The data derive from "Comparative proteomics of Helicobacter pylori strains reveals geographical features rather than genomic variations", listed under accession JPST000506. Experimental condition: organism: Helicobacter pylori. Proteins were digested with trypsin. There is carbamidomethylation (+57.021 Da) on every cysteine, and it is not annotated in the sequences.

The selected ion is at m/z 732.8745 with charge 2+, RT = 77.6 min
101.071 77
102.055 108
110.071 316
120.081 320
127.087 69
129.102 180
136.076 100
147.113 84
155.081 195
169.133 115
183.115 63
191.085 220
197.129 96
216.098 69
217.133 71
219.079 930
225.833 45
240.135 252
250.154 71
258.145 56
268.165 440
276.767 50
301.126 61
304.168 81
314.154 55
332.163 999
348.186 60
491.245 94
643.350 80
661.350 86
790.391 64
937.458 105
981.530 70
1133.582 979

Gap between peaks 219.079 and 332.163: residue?
Subtraction gives 113.084, which matches the residue mass of leucine or isoleucine (L/I) (113.084).

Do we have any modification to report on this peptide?
Yes, this peptide has oxidation on M1.

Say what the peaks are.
{"imm Q": 101.071, "imm E": 102.055, "imm F": 120.081, "y1-H2O": 129.102, "y1": 147.113, "b2-CH4SO": 155.081, "int(PV-CO)": 169.133, "a2": 191.085, "int(PV)": 197.129, "int(SQ)": 216.098, "b2": 219.079, "y2-H2O": 258.145, "b3-CH4SO": 268.165, "a3": 304.168, "b3-H2O": 314.154, "b3": 332.163, "y4": 491.245, "y6": 661.350, "y7": 790.391, "y8": 937.458, "y10": 1133.582}

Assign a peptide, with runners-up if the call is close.
* M(ox)AIPVFEGISQEK, probability 0.99